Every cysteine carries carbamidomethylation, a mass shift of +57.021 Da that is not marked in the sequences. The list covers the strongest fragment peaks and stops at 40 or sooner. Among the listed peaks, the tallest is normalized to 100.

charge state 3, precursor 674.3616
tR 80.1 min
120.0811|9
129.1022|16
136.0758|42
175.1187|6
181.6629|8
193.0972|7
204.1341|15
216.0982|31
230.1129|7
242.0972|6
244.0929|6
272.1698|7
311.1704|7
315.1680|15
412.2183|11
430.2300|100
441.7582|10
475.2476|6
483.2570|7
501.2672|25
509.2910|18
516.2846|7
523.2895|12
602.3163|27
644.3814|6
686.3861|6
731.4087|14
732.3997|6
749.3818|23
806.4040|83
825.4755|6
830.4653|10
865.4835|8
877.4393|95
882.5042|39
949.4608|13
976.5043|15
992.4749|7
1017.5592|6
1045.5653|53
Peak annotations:
120.0811: imm. F
129.1022: y1-H2O
136.0758: imm. Y
204.1341: y2
216.0982: b2
315.1680: b3
412.2183: y4-H2O
430.2300: y4
441.7582: b9^2
483.2570: y5-H2O
501.2672: y5
516.2846: internal-PVVGY
523.2895: b10^2
602.3163: y6
749.3818: y7
806.4040: y8
825.4755: b8
865.4835: b9-NH3
877.4393: y9
882.5042: b9
976.5043: y10
1045.5653: b10
Likeliest peptide: TNVSKPVVGYVAGFTAPEGK [firm]
PTMs: none | Chemical formula: C92H145N23O28 | Calculated mass: 2020.0629 Da | Precursor mass error: +0.0 ppm | Share of listed intensity explained: 82% | Cleavages seen: 12 of 19 | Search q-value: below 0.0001 | Observed mass: 2020.063 Da | Order not fixed by the main ion series: T1-N2, S4-V8, P17-E18, G19-K20

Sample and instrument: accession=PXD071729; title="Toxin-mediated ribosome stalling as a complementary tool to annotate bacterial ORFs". The biological source of the sample is Mycobacterium tuberculosis H37Rv. Digestion was done with trypsin. Analysis was carried out on Orbitrap Eclipse.